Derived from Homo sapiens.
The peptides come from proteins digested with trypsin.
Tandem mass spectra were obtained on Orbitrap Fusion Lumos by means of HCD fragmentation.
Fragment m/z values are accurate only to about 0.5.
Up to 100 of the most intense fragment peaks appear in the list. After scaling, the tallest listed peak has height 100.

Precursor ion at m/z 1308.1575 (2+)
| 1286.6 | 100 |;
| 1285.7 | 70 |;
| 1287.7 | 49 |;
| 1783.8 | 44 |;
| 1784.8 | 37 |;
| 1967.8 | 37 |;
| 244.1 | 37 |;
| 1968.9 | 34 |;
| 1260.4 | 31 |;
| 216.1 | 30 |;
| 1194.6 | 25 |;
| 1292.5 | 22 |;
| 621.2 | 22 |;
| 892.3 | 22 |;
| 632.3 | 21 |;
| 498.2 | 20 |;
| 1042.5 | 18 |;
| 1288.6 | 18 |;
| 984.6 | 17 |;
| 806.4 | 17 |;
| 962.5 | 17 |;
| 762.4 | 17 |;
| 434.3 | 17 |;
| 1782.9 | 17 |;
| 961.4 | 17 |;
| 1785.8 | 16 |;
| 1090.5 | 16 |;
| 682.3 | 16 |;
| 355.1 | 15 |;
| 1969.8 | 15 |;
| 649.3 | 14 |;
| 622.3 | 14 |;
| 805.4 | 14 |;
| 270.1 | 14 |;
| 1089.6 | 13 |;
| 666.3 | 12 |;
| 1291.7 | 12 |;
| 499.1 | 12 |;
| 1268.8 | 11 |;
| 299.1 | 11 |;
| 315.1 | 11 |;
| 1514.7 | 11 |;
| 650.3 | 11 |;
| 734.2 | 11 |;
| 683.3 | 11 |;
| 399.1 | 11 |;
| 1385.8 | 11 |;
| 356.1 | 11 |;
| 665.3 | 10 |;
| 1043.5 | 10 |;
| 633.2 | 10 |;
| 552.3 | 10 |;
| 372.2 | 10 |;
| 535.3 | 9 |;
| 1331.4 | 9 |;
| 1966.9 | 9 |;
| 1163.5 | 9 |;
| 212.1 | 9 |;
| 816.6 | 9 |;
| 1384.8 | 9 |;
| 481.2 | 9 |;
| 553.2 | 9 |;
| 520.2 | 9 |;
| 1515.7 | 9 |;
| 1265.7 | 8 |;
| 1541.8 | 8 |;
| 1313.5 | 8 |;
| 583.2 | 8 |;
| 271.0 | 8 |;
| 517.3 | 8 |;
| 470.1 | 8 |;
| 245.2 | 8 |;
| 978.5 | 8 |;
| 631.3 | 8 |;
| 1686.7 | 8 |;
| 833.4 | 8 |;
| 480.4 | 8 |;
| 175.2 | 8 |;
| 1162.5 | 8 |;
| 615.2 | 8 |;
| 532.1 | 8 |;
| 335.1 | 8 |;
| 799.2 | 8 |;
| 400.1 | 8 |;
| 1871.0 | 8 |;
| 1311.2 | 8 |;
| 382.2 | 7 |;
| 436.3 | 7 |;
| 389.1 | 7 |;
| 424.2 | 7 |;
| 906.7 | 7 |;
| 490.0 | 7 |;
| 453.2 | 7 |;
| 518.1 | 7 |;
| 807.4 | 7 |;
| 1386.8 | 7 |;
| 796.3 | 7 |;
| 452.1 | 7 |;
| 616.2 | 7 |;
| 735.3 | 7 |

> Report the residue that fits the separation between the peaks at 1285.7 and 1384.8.
Gap 99.1: valine (V), residue mass 99.1.

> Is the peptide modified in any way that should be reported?
No.

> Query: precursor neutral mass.
2614.300 Da, found by subtracting 1.00728 from the m/z and multiplying the difference by 2.

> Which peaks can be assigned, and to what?
* 216.1 = b2
* 244.1 = y2
* 315.1 = b3
* 355.1 = b4-NH3 or y3-H2O
* 372.2 = b4
* 517.3 = b5-H2O
* 520.2 = y4
* 535.3 = b5
* 621.2 = y5 or a6
* 631.3 = b6-H2O
* 632.3 = b6-NH3
* 633.2 = b6-NH3 M+1
* 649.3 = b6
* 805.4 = y7
* 833.4 = b8
* 961.4 = y9
* 1089.6 = y10
* 1285.7 = y12
* 1313.5 = b13-NH3
* 1384.8 = y13
* 1782.9 = y17
* 1966.9 = y19

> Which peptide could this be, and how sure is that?
#1 TNVGYNPSPGDEVPVQGVAITFEPK (0.99)

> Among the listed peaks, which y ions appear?
y2, y4, y7, y9, y10, y12, y13, y17 and y19.

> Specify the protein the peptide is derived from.
Voltage-dependent L-type calcium channel subunit beta-1 (CACNB1, Q02641), residues 107 to 131.